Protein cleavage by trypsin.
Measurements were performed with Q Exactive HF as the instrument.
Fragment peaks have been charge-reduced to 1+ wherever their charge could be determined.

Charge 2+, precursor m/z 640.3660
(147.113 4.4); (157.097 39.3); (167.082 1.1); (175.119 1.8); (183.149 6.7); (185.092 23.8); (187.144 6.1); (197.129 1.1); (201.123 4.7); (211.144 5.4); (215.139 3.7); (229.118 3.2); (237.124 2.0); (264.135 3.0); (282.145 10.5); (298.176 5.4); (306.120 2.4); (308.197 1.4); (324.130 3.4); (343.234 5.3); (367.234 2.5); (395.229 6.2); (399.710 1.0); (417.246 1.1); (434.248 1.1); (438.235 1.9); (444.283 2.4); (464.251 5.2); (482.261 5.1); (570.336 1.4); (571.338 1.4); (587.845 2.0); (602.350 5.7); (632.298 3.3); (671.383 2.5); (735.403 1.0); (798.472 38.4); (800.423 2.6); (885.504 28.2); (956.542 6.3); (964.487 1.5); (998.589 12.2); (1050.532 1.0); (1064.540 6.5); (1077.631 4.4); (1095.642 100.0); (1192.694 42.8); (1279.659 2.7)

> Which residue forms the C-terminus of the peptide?
Lysine, symbol K.

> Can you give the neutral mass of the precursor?
Take the m/z, subtract 1.00728, multiply what remains by 2, and you get 1278.717 Da.

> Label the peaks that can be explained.
147.11 (y1 +K), 343.23 (y3 +PV), 444.28 (y4 +T), 602.35 (y6 +GT), 798.47 (y8 +PV), 885.50 (y9 +S), 998.59 (y10 +L), 1095.64 (y11 +P), 1192.69 (y12 +P), 185.09 (b2 +SP), 282.15 (b3 +P), 395.23 (b4 +L), 482.26 (b5 +S), 735.40 (b8 +PVG), 434.25 (y9-H2O++), 1077.63 (y11-H2O), 587.85 (y12-H2O++), 167.08 (b2-H2O), 264.14 (b3-H2O), 464.25 (b5-H2O), 157.10 (a2), 367.23 (a4), 183.15 (int. PL-CO), 197.13 (int. PV), 201.12 (int. LS), 211.14 (int. PL), 298.18 (int. PLS), 308.20 (int. PPL)

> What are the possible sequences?
SPPLSPVGTTPVK
Match confidence: 0.99
Runners-up: none

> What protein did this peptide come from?
Ashwin (Q922M7), residues 189 to 201.

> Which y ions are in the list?
y1, y3, y4, y6, y8, y9, y10, y11 and y12.

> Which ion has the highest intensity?
Peak at m/z 1095.642, assigned y11: the last 11 residues (PLSPVGTTPVK), charge 1+.

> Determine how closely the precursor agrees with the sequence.
The computed m/z is 640.3665; the error is therefore -0.7 ppm.